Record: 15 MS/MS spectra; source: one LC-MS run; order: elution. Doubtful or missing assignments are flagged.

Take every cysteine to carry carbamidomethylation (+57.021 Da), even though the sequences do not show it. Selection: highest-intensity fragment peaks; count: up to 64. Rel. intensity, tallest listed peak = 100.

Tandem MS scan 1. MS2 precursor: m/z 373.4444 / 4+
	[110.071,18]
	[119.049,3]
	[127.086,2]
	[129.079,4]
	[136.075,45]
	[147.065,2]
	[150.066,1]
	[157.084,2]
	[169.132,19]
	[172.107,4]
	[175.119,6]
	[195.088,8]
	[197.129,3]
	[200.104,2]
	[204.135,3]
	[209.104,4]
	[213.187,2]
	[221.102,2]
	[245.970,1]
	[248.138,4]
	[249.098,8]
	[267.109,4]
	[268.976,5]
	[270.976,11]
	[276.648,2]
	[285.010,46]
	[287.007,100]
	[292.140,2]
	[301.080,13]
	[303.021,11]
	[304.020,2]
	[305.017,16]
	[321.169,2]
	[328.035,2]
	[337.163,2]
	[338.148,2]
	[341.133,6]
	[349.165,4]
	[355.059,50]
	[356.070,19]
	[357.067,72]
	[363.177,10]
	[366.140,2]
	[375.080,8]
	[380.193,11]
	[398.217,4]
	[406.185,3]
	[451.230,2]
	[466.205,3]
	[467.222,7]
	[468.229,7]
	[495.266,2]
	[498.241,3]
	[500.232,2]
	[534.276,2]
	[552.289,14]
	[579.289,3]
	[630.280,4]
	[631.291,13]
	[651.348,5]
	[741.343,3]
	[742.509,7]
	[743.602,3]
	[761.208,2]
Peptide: LEHAQYPVGPGHGK with an M+1 precursor (95%)
Formula: C67H100N20O19
Matched intensity: 17%
Ions assigned: {"imm. Y": 136.075, "imm. H": 110.071, "y6": 552.289, "b3": 380.193, "y4": 398.217, "y5^2": 248.138, "b5": 579.289, "y2": 204.135, "y5": 495.266, "b4": 451.230, "y6^2": 276.648}

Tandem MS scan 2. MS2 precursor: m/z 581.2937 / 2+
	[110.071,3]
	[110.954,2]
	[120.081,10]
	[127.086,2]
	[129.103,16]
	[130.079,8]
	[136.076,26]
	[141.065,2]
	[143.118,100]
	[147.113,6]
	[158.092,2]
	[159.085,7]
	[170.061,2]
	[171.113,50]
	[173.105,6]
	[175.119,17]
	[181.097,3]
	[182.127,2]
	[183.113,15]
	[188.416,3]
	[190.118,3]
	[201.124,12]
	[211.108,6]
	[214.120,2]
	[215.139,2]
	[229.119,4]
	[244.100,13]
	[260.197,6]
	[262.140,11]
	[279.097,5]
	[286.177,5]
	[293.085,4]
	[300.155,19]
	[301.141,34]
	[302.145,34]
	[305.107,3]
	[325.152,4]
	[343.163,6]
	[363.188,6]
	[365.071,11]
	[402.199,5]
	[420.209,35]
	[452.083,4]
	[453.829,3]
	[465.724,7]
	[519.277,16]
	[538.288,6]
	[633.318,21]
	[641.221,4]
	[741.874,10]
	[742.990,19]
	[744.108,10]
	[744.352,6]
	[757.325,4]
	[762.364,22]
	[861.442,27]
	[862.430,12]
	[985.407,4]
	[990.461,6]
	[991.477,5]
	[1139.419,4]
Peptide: GLEVENVGTDK with an M+1 precursor (99%)
Formula: C48H81N13O20
Matched intensity: 50%
Ions assigned: {"a2": 143.118, "b2": 171.113, "y4": 420.209, "y7": 762.364, "y6": 633.318, "b3": 300.155, "y5": 519.277, "y1-H2O": 129.103, "int(EV-CO)": 201.124, "y2": 262.140, "y1": 147.113, "int(VEN)": 343.163, "int(EV-H2O)": 211.108, "y3": 363.188, "y7-H2O": 744.352, "y4-H2O": 402.199, "int(VEN-H2O)": 325.152, "int(EV)": 229.119, "int(NV)": 214.120}

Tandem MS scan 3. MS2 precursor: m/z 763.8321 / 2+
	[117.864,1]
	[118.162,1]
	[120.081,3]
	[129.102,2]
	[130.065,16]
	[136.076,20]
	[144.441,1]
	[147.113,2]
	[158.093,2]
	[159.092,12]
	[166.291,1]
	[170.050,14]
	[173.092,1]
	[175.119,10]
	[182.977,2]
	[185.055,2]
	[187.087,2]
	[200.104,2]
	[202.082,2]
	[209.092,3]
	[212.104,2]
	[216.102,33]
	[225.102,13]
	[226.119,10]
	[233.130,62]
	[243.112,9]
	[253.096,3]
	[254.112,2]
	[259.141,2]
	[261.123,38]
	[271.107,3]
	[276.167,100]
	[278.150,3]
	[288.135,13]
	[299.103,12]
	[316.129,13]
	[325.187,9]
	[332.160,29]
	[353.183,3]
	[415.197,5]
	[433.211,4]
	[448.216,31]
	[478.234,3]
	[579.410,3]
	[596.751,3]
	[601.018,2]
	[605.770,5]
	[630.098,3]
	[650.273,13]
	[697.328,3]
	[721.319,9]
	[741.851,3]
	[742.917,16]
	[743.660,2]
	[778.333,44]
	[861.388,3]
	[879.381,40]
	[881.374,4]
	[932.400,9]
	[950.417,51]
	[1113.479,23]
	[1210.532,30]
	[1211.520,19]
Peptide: WEPYATGASDGDTR with an M+1 precursor (99%)
Formula: C65H92N18O25
Matched intensity: 70%
Ions assigned: {"y2": 276.167, "int(PY-CO)": 233.130, "y10": 950.417, "y8": 778.333, "y9": 879.381, "int(PY)": 261.123, "y4": 448.216, "y12": 1210.532, "int(PYA)": 332.160, "y11": 1113.479, "imm. Y": 136.076, "b2": 316.129, "y6": 650.273, "a2": 288.135, "imm. W": 159.092, "y1": 175.119, "y10-H2O": 932.400, "y12^2": 605.770, "int(PYAT)": 433.211, "y1-NH3": 158.093, "y2-NH3": 259.141, "int(AT)": 173.092}

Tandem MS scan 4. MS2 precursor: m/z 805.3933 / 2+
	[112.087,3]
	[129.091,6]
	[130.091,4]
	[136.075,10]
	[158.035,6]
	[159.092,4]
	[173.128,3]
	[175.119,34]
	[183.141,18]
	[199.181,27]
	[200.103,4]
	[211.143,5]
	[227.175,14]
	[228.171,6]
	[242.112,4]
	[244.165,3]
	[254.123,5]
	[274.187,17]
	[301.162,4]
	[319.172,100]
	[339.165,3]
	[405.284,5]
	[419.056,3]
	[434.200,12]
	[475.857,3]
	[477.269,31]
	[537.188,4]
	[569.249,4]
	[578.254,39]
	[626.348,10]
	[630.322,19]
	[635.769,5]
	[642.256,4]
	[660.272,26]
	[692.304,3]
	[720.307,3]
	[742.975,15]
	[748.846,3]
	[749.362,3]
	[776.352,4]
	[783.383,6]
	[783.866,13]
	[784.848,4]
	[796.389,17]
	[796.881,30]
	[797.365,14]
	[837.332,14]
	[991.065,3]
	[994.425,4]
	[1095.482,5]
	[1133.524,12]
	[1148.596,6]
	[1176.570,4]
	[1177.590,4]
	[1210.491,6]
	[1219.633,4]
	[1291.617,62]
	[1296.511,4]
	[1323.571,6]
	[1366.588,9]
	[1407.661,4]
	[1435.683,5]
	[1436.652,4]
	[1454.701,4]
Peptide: LILDTANAVNEDGSR plus a sodium ion in place of a proton (+21.982 Da), site not determined (90%)
Ions assigned: {"y3": 319.172, "b12": 1291.617, "y1": 175.119, "b4": 477.269, "parent-NH3^2": 796.881, "a2": 199.181, "parent-H2O^2": 796.389, "b2": 227.175, "y11": 1133.524, "y4": 434.200, "y13-NH3": 1366.588, "y12^2": 635.769, "b14": 1435.683, "y7": 776.352, "y3-H2O": 301.162, "imm. R-NH3": 112.087, "y14^2": 748.846, "y13^2": 692.304}

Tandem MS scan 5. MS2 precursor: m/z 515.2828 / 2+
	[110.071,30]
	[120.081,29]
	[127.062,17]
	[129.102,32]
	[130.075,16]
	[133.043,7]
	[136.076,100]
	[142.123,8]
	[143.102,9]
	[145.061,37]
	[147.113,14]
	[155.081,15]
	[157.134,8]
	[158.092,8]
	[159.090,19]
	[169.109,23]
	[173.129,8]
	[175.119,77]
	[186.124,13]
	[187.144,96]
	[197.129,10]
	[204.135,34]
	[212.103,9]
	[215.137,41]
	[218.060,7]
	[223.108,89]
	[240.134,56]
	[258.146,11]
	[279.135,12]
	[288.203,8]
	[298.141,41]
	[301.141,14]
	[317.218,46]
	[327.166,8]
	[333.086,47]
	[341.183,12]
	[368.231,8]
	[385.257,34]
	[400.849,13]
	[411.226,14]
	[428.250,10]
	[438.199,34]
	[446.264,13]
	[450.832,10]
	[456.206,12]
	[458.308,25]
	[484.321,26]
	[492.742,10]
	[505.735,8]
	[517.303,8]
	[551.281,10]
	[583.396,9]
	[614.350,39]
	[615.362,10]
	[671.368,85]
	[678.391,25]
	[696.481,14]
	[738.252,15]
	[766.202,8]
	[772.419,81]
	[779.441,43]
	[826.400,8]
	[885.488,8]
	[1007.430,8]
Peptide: CGDLVVPLR with an M+1 precursor (99%)
Formula: C44H77N13O13S
Matched intensity: 15%
Ions assigned: {"y1": 175.119, "b3": 333.086, "y3": 385.257, "y4": 484.321, "y6": 696.481, "y5": 583.396, "y1-NH3": 158.092, "y2": 288.203, "y3-NH3": 368.231, "a1": 133.043, "b2": 218.060}

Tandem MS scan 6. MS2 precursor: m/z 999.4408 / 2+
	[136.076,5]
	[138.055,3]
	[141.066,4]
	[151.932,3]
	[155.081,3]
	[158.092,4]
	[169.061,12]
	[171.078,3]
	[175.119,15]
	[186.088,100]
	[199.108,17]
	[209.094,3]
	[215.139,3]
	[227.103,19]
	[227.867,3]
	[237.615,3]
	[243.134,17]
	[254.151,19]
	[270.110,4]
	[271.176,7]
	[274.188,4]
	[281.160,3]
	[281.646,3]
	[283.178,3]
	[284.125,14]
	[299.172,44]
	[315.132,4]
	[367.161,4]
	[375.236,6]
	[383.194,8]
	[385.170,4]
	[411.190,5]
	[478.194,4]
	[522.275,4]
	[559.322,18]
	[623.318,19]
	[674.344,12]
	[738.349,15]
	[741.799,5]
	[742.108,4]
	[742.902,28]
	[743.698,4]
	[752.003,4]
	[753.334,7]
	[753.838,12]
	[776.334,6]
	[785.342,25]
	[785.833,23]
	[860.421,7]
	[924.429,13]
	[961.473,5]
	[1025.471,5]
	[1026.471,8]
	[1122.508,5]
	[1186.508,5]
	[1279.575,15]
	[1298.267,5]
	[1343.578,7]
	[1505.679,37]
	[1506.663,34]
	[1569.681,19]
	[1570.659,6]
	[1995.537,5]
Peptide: ANLEPEGTCTWDTM[Oxidation]TVR with an M+1 precursor (99%)
Formula: C82H129N23O31S2
Matched intensity: 68%
Ions assigned: {"b2": 186.088, "b3": 299.172, "y13-CH4SO": 1505.679, "y13^2": 785.342, "y13": 1569.681, "int(EP)": 227.103, "y5": 623.318, "y5-CH4SO": 559.322, "int(LE)": 243.134, "int(EP-CO)": 199.108, "y11-CH4SO": 1279.575, "y1": 175.119, "y6": 738.349, "int(PEG)": 284.125, "y7": 924.429, "y6-CH4SO": 674.344, "b2-NH3": 169.061, "y8 M+1": 1026.471, "y11": 1343.578, "a3": 271.176, "y13-H2O^2": 776.334, "y3": 375.236, "y8": 1025.471, "b4-NH3": 411.190, "y8-CH4SO": 961.473, "int(PEGT)": 385.170, "a2": 158.092, "y2": 274.188, "y4": 522.275, "int(LE-CO)": 215.139, "b3-H2O": 281.160, "int(EP-H2O)": 209.094}

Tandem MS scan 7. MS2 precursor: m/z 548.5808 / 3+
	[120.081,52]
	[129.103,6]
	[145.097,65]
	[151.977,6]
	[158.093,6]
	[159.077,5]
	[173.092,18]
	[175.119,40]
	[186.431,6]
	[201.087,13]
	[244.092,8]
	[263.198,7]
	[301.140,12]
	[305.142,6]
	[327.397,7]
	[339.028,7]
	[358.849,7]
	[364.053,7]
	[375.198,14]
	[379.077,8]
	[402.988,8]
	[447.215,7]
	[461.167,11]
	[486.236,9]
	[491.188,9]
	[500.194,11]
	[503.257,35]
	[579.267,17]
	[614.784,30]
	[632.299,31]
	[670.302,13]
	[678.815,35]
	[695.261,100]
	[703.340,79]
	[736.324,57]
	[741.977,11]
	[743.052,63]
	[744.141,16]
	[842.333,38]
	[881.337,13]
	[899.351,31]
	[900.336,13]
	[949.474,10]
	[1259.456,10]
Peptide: TADQAADFVAEQAER plus a sodium ion in place of a proton (+21.982 Da), site not determined (90%)
Ions assigned: {"b7": 695.261, "y6": 703.340, "a2": 145.097, "y13^2": 736.324, "imm. F": 120.081, "y1": 175.119, "b8": 842.333, "y4": 503.257, "y12^2": 678.815, "y5": 632.299, "y11^2": 614.784, "b2": 173.092, "y10^2": 579.267, "y3": 375.198, "int(AE)": 201.087, "y12-NH3^2": 670.302, "y8": 949.474, "y4-NH3": 486.236, "int(DQ)": 244.092, "y1-NH3": 158.093}

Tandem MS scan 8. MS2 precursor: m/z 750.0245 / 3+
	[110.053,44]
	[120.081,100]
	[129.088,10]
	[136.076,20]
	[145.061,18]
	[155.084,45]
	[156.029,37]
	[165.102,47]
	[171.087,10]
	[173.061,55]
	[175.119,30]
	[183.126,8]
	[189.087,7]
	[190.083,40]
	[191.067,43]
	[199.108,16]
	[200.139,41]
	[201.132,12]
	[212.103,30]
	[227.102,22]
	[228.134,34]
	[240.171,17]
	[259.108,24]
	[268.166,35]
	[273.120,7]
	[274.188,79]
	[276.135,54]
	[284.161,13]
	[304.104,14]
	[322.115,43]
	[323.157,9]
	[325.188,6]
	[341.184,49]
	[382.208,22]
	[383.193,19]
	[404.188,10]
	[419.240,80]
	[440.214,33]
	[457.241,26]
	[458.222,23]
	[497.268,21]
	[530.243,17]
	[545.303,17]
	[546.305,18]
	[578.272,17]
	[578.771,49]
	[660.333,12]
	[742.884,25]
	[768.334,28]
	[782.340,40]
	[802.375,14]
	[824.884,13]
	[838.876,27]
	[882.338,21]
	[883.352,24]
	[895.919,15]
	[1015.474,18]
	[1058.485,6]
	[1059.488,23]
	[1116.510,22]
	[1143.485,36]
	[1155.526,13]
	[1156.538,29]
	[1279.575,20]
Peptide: TSLPENPNLYGTGEHTDPFR with an M+3 precursor (90%)
Formula: C98H145N27O34
Matched intensity: 20%
Ions assigned: {"imm. F": 120.081, "y3": 419.240, "y1": 175.119, "y9": 1059.488, "y10": 1116.510, "imm. Y": 136.076, "y11": 1279.575, "y9^2": 530.243, "y14^2": 802.375, "b3-H2O": 284.161, "b2": 189.087}

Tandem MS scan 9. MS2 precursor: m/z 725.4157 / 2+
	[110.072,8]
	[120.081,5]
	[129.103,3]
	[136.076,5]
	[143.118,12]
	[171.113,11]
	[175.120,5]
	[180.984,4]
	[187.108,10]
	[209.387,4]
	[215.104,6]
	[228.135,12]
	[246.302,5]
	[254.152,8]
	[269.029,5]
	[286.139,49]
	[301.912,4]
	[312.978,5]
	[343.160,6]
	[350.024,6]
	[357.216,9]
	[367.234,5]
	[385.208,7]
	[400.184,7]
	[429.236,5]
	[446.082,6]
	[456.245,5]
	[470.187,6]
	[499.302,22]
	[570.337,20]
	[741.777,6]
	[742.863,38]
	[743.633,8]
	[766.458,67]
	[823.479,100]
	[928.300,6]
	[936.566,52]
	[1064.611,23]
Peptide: GIDVQLGPVAGPLGR with an M+1 precursor (99%)
Formula: C64H109N19O19
Matched intensity: 72%
Ions assigned: {"y9": 823.479, "y8": 766.458, "y10": 936.566, "b3": 286.139, "y5": 499.302, "y6": 570.337, "a2": 143.118, "int(VQ)": 228.135, "b2": 171.113, "int(DV-CO)": 187.108, "a4": 357.216, "int(GPV)": 254.152, "b4": 385.208, "int(DV)": 215.104, "int(DVQ)": 343.160, "int(IDVQ)": 456.245, "y1": 175.120, "int(LGPV)": 367.234}

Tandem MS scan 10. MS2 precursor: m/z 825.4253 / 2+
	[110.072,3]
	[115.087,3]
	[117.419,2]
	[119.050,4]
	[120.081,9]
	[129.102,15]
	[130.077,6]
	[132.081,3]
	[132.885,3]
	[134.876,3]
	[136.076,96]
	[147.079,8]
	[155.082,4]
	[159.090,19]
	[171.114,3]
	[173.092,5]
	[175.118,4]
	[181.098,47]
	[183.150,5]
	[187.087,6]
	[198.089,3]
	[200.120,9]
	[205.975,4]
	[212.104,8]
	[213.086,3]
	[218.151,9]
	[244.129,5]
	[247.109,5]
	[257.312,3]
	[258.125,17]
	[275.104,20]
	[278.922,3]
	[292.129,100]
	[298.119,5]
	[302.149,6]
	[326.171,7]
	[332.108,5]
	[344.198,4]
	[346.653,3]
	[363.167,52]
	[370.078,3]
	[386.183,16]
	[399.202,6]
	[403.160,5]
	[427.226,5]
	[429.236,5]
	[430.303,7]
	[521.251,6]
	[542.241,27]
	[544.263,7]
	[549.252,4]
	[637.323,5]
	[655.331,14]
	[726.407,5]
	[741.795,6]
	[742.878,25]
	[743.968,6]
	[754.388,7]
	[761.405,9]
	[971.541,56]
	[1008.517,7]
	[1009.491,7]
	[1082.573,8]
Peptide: YQAWQPIDTDLVAK with an M+2 precursor (99%)
Formula: C76H114N18O23
Matched intensity: 61%
Ions assigned: {"b2": 292.129, "imm. Y": 136.076, "y9": 971.541, "b3": 363.167, "b2-NH3": 275.104, "imm. W": 159.090, "int(AW)": 258.125, "int(QAW)": 386.183, "y1-H2O": 129.102, "int(PIDTDL)": 655.331, "y2": 218.151, "y7": 761.405, "y10-NH3": 1082.573, "y4": 430.303, "int(PID)": 326.171, "a4": 521.251, "y8-NH3^2": 429.236, "int(DTD)": 332.108, "b4": 549.252, "int(VA)": 171.114}

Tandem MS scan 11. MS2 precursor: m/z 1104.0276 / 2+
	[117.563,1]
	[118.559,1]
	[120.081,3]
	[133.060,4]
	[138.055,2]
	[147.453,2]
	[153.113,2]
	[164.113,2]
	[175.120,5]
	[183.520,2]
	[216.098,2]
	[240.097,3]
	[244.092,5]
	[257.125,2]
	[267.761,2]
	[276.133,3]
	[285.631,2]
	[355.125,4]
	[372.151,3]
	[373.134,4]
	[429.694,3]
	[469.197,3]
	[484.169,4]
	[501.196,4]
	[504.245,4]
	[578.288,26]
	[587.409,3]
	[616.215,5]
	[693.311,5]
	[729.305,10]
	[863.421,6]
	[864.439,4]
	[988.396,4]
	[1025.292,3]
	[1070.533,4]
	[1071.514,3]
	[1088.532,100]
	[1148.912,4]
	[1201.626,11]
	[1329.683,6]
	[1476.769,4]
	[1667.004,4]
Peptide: DQQEDLFQIPQGIDAGSSTR with an M+2 precursor (99%)
Formula: C92H145N27O36
Matched intensity: 81%
Ions assigned: {"y11": 1088.532, "y6": 578.288, "y12": 1201.626, "b6": 729.305, "y9": 863.421, "y13": 1329.683, "b5": 616.215, "y7": 693.311, "y1": 175.120, "b2": 244.092, "y14": 1476.769, "int(QED)": 373.134, "b3-NH3": 355.125, "y11-H2O": 1070.533, "int(DLFQ)": 504.245, "b4-NH3": 484.169, "b4": 501.196, "b3": 372.151, "y11-NH3": 1071.514, "imm. F": 120.081, "int(FQ)": 276.133, "int(QQ)": 257.125, "a2": 216.098}

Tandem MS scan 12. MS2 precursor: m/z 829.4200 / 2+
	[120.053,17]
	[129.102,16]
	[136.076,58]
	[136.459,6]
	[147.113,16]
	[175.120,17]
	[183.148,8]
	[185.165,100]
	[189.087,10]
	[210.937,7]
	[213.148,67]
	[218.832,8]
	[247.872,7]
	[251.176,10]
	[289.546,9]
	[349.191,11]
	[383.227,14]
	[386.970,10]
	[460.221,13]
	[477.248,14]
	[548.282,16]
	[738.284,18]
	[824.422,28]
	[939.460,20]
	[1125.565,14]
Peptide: LVSTMSVDYLAQAMK with an M+1 precursor (99%)
Formula: C72H121N17O23S2
Matched intensity: 64%
Ions assigned: {"a2": 185.165, "imm. Y": 136.076, "y7": 824.422, "y8": 939.460, "y5": 548.282, "y1": 147.113, "y1-H2O": 129.102, "y10": 1125.565, "y4": 477.248, "b4-H2O": 383.227, "y4-NH3": 460.221, "y3": 349.191, "int(ST)": 189.087}

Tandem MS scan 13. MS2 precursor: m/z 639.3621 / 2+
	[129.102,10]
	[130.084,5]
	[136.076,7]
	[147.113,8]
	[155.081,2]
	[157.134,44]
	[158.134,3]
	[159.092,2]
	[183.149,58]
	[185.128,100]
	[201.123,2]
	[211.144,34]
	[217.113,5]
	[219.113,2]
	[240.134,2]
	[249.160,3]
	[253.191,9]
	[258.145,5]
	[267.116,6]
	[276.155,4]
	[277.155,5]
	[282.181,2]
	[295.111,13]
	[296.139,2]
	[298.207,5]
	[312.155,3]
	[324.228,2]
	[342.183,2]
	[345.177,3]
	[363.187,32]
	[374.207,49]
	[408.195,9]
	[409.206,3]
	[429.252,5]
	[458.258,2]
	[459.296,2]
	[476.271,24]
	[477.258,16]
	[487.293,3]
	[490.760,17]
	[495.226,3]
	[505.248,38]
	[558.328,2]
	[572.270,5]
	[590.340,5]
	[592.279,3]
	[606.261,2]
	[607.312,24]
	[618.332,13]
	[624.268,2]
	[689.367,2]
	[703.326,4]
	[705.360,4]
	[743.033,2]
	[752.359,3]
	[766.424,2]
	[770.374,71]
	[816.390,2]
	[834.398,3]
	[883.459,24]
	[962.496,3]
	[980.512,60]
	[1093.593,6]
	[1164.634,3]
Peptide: IALPIYMISEK (99%)
Formula: C60H100N12O16S
Matched intensity: 87%
Peptide ends: one end was not made by the enzyme
Ions assigned: {"b2": 185.128, "y6": 770.374, "y8": 980.512, "int(LP-CO)": 183.149, "int(PIY)": 374.207, "a2": 157.134, "int(PIYM)": 505.248, "int(LP)": 211.144, "y3": 363.187, "y7": 883.459, "y4": 476.271, "y5": 607.312, "y8^2": 490.760, "int(PIYMI)": 618.332, "int(YM)": 295.111, "y1-H2O": 129.102, "int(IYM)": 408.195, "y1": 147.113, "imm. Y": 136.076, "y9": 1093.593, "int(YM-CO)": 267.116, "int(IY)": 277.155, "y2-H2O": 258.145, "y2": 276.155, "int(PIYMIS)": 705.360, "y8-H2O": 962.496, "y10": 1164.634, "y3-H2O": 345.177, "int(IY-CO)": 249.160, "int(LPIY)": 487.293, "int(YMIS)": 495.226, "y6-H2O": 752.359, "int(ALP)": 282.181, "int(IS)": 201.123, "y4-H2O": 458.258, "int(LPI)": 324.228}

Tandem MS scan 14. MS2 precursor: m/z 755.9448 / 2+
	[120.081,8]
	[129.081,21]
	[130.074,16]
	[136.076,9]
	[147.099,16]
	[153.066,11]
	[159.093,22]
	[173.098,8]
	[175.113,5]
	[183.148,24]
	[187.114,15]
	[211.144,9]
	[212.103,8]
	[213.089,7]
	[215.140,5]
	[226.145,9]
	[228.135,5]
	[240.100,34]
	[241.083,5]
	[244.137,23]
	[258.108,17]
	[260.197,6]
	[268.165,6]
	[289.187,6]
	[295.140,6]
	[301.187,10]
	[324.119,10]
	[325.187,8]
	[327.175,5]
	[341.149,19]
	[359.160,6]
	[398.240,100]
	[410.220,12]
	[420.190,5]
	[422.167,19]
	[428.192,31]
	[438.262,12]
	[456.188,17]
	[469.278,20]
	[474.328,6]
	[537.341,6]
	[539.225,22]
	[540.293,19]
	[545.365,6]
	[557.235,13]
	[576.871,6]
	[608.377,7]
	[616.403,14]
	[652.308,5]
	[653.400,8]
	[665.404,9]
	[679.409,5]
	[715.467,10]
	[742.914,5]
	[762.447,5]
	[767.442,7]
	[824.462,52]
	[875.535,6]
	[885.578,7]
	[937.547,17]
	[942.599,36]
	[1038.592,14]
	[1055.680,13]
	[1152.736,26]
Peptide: EQTPLGGLVAATLIK (99%)
Formula: C68H119N17O21
Matched intensity: 26%
Peptide ends: one end was not made by the enzyme
Ions assigned: {"y10": 942.599, "b2-H2O": 240.100, "y12": 1152.736, "b3-H2O": 341.149, "b2": 258.108, "y6": 616.403, "y11": 1055.680, "y7": 715.467, "int(PLGG)": 325.187, "y9": 885.578, "y12^2": 576.871, "y2": 260.197, "int(PLGGLV)": 537.341, "int(PLG)": 268.165, "y5": 545.365, "b3": 359.160, "y4": 474.328, "b2-NH3": 241.083, "int(LGG)": 228.135}

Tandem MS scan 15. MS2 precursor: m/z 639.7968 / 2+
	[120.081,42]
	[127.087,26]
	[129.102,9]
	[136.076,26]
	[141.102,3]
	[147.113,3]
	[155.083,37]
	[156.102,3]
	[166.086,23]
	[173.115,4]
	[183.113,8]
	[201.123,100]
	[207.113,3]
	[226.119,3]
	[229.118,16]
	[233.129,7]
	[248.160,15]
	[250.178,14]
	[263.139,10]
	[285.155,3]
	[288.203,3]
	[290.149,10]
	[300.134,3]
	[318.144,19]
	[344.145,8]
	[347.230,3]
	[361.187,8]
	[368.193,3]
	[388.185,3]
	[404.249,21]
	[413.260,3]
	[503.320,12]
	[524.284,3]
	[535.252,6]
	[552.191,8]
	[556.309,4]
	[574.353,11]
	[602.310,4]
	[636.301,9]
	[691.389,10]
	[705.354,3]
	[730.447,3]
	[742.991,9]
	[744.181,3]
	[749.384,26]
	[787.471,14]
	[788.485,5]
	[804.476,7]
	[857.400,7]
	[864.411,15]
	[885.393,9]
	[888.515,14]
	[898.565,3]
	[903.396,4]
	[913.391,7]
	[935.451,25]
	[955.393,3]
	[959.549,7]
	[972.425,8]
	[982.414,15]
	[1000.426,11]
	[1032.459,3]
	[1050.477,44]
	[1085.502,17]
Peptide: unknown

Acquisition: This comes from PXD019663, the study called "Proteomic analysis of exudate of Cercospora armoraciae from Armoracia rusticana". Sample origin: Cercospora armoraciae. Sample details: material: hyphal exudate droplets; medium: potato dextrose agar; time: 20 days growth. Proteolytic enzyme: trypsin. Spectra were acquired on Orbitrap Fusion Lumos.